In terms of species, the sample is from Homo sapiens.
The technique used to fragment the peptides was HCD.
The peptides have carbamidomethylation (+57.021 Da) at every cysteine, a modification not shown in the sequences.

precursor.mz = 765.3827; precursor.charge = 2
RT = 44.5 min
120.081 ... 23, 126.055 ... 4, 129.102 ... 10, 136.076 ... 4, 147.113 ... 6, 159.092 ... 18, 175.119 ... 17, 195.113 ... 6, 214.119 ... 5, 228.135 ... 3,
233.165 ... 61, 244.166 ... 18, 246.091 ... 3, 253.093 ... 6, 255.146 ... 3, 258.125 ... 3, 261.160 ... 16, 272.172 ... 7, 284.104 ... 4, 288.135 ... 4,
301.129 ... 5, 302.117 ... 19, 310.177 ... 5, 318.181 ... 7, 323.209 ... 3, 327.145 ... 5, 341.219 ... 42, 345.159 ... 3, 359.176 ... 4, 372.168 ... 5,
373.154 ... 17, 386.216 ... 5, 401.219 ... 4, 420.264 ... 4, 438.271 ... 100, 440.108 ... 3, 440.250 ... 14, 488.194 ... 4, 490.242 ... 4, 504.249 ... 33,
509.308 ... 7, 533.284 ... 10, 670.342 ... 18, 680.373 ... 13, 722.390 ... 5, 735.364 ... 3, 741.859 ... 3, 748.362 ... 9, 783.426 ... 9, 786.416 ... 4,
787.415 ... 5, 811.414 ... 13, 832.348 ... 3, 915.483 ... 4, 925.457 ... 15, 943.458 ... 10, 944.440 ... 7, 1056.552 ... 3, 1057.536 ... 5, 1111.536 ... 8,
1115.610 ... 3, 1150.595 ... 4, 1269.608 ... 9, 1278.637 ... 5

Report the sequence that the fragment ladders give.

The precursor at m/z 765.3827 with charge 2+ has a neutral mass of 1528.751 Da.

y-ion series, C-terminus onward, starting at 19.018 (water plus a proton):
y1 147.113: +128.095 = K
y2 244.166: +97.053 = P
y3 341.219: +97.053 = P
y4 438.271: +97.052 = P
y5 509.308: +71.037 = A
y7 680.373: +171.065 = a gap (could be G + N, in either order)
y8 811.414: +131.041 = M
y9 925.457: +114.043 = N
y10 1111.536: +186.079 = W
y12 1269.608: +158.072 = a gap (could be A + S, or G + T, in either order)
Gap from the last y ion to MH+: 260.15 = a gap (could be F + L/I, in either order)

Reading from the N-terminal end, the b series starts at a proton (1.007):
b2 261.160: +260.153 = a gap (could be F + L/I, in either order)
b3 318.181: +57.021 = G

Across the two ladders, b 318.181 to the complement of y 1111.536: 101.05 = T

Reading, N- to C-terminus: <260.153>GTWNM<171.065>APPPK (unresolved stretches are given as masses).

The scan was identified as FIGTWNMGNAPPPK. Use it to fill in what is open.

FI accounts for the 260.153 gap (calc. 260.152).
GN accounts for the 171.065 gap (calc. 171.064).
Its calculated mass is 1528.750 Da, and the precursor gives 1528.751.

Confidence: very strong
Annotation: [(438.271, "y4"), (233.165, "a2"), (341.219, "y3"), (120.081, "immonium F"), (244.166, "y2"), (159.092, "immonium W"), (261.160, "b2"), (925.457, "y9"), (680.373, "y7"), (811.414, "y8"), (129.102, "y1-H2O"), (1269.608, "y12"), (1111.536, "y10"), (318.181, "b3"), (509.308, "y5"), (195.113, "internal PP"), (147.113, "y1"), (327.145, "internal GTW-H2O"), (301.129, "internal WN"), (420.264, "y4-H2O"), (401.219, "b4-H2O"), (288.135, "internal TW"), (345.159, "internal GTW"), (323.209, "y3-H2O"), (246.091, "internal NM")]